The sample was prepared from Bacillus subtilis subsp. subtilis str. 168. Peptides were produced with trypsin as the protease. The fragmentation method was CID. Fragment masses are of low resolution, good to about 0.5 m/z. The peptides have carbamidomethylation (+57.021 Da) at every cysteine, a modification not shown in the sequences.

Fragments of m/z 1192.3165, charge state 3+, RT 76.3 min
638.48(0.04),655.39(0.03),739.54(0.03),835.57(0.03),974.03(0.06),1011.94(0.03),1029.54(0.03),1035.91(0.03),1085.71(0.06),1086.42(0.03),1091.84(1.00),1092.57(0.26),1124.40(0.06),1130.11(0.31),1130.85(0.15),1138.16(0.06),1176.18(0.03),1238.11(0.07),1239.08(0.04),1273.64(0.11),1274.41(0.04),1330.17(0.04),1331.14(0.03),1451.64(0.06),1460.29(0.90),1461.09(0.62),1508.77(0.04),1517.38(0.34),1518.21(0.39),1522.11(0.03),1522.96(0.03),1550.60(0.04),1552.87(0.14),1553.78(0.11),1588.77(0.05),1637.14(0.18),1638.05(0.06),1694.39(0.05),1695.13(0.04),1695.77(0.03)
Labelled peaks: y32+++ (1091.84); y28++ (1460.29); y29++ (1517.38); y33+++ (1130.11); y10-NH3 (1092.57); y32++ (1637.14); y30++ (1552.87); y25++ (1273.64); y24++ (1238.11); y22++ (1138.16); y28+++ (974.03); y33++ (1694.39); y26++ (1330.17); y7 (739.54); b7 (655.39); b17 (1695.77)
Likeliest peptide: SVDPAANPYLALSVLLAAGLDGIKN[Deamidated]KLEAPAPIDR with an M+1 precursor
Conf.: probable
PTMs: deamidation on N25
Formula: C161H265N41O50
Share of listed intensity explained: 63%
Bonds covered: 11 of 34
Protein: Glutamine synthetase (glnA, P12425)
Position in protein: 336-370
Species: Bacillus subtilis
Precursor neutral mass: 3573.928 Da (M+1 peak)
Residues whose order the peaks leave open: S1-V2, P4-A5, P8-Y9, L12-S13, V14-A17, A18-E28, A29-R35